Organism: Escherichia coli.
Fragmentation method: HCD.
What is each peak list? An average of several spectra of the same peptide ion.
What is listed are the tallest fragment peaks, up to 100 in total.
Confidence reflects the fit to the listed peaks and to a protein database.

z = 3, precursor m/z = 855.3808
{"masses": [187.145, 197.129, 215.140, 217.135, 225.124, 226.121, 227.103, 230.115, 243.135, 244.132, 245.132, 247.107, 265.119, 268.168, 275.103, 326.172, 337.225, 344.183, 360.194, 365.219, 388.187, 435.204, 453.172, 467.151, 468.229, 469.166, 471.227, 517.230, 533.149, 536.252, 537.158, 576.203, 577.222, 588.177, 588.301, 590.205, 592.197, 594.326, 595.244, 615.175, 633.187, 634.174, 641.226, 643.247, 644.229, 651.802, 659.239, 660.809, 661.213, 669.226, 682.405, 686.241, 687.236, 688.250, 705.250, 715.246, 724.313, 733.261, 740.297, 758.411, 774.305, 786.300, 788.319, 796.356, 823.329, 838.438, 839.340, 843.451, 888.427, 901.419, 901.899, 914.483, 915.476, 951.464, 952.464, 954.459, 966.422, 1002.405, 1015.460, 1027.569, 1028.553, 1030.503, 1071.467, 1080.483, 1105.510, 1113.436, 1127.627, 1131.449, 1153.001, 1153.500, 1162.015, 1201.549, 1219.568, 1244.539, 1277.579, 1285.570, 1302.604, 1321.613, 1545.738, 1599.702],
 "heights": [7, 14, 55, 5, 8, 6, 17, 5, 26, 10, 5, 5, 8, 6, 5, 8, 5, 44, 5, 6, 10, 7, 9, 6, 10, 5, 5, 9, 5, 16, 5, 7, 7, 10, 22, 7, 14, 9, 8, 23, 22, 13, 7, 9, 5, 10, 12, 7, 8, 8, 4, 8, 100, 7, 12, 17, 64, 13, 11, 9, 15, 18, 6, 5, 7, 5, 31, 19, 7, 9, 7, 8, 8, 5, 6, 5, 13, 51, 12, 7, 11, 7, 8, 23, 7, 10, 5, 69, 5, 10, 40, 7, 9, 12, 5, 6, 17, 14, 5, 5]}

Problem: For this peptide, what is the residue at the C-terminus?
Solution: Arginine [R].

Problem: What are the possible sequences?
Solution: ELYEVEREGNTIEYDGMTMER - confident

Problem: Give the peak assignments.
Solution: 215.140 (a2), 225.124 (b2-H2O), 243.135 (b2), 326.172 (internal TIE-H2O), 344.183 (internal TIE), 388.187 (b3-H2O), 435.204 (y3), 517.230 (b4-H2O), 536.252 (y4), 651.802 (b11-H2O++), 660.809 (b11++), 724.313 (y6), 839.340 (y7), 1002.405 (y8), 1015.460 (y17++), 1030.503 (b8-H2O), 1071.467 (y18-NH3++), 1105.510 (b9), 1113.436 (y9-H2O), 1131.449 (y9), 1153.001 (y19-NH3++), 1153.500 (y19-NH3++ M+1), 1201.549 (b10-H2O), 1219.568 (b10), 1244.539 (y10), 1302.604 (b11-H2O)